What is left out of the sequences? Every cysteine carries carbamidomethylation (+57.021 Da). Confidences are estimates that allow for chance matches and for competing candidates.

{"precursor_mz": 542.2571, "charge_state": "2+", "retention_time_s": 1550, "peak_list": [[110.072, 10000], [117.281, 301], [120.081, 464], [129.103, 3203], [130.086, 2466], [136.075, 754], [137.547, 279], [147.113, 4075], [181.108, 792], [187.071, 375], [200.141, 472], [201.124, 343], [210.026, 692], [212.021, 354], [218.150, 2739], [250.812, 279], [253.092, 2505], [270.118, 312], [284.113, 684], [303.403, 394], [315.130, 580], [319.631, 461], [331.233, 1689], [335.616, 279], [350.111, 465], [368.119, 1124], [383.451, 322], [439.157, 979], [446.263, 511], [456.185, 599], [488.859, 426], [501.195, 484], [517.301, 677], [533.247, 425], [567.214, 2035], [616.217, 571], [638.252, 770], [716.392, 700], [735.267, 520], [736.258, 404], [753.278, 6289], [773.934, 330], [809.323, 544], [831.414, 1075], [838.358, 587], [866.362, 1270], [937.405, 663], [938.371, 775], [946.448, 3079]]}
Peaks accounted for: {"y1+": 147.113, "y2+": 218.150, "y3+": 331.233, "y4+": 446.263, "y5+": 517.301, "y7+": 716.392, "y8+": 831.414, "y9+": 946.448, "b2+": 253.092, "b3+": 368.119, "b4+": 439.157, "b5+": 567.214, "b5++": 284.113, "b6+": 638.252, "b6++": 319.631, "b7+": 753.278, "b8+": 866.362, "b9+": 937.405, "y1-H2O+": 129.103, "y1-NH3+": 130.086, "y2-H2O+": 200.141, "y2-NH3+": 201.124, "b3-H2O+": 350.111, "b7-H2O+": 735.267, "b7-NH3+": 736.258, "precursor-H2O++": 533.247, "internal-DA": 187.071, "internal-DAQ": 315.130, "immonium H": 110.072}
Peptide candidates:
1. HDDAQADLAK | near certain, 99%
Elemental formula: C44H70N14O18
Calculated mass: 1082.4993 Da
Precursor error: +0.4 ppm
Explained intensity: 84%
Backbone bonds with an ion: 9 of 9
Observed mass: 1082.500 Da

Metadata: The digestion used trypsin. Fragmentation by HCD; spectra measured on Q Exactive.